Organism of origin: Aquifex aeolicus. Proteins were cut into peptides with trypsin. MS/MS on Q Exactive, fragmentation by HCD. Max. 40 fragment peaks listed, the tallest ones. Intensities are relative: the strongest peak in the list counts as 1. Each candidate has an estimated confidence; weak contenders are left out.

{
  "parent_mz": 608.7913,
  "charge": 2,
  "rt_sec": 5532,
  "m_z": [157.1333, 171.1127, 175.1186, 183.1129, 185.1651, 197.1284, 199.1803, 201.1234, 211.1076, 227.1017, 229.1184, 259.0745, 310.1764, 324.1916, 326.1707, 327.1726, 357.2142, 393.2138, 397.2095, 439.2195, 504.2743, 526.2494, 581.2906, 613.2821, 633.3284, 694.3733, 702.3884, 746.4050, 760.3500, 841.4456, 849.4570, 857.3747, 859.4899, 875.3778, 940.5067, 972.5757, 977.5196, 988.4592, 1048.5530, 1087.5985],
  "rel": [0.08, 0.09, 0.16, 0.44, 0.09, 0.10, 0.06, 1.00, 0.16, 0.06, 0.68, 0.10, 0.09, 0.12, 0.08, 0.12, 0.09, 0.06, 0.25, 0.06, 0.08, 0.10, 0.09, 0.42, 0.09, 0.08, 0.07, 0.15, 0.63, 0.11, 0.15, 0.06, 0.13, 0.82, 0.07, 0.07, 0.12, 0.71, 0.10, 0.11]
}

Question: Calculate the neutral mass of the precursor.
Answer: It is 1215.568 Da, since (m/z − 1.00728) × 2 gives that value.

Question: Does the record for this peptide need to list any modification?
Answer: No, there is none to report.

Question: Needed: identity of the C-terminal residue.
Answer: Lysine, i.e. K.

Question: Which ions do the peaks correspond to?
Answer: {"310.1764": "y2", "397.2095": "y3", "526.2494": "y4", "613.2821": "y5", "760.3500": "y6", "875.3778": "y7", "988.4592": "y8", "229.1184": "b2", "857.3747": "y7-18", "211.1076": "b2-18", "324.1916": "b3-18", "439.2195": "b4-18", "201.1234": "a2"}

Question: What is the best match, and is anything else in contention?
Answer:
  EVLDFSESYK: 99%

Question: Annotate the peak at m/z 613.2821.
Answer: The peak at m/z 613.2821 is y5: the last 5 residues (SESYK), charge 1+.

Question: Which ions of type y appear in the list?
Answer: y2, y3, y4, y5, y6, y7 and y8.

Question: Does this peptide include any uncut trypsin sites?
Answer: No.

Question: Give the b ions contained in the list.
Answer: b2.